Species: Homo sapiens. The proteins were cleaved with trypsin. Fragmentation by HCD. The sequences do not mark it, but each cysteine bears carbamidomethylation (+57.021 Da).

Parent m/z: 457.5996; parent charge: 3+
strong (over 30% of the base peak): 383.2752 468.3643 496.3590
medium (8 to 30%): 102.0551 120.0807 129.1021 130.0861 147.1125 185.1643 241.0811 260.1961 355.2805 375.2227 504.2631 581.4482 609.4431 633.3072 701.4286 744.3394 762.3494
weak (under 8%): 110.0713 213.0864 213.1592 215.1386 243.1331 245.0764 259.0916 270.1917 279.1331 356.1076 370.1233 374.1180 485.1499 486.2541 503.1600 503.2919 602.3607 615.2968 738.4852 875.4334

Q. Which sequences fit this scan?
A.
1. RLLLLEEEDLK	very strong

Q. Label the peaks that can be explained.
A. 496.3590 b4, 468.3643 a4, 383.2752 b3, 260.1961 y2, 762.3494 y6, 609.4431 b5, 633.3072 y5, 102.0551 imm. E, 147.1125 y1, 581.4482 a5, 355.2805 a3, 129.1021 y1-18, 744.3394 y6-18, 241.0811 internal-EE-18, 375.2227 y3, 504.2631 y4, 130.0861 y1-17, 875.4334 y7, 270.1917 b2, 245.0764 internal-ED, 356.1076 internal-EED-18, 615.2968 y5-18, 738.4852 b6, 215.1386 internal-LE-28, 486.2541 y4-18, 374.1180 internal-EED, 259.0916 internal-EE, 243.1331 internal-LE, 503.1600 internal-EEED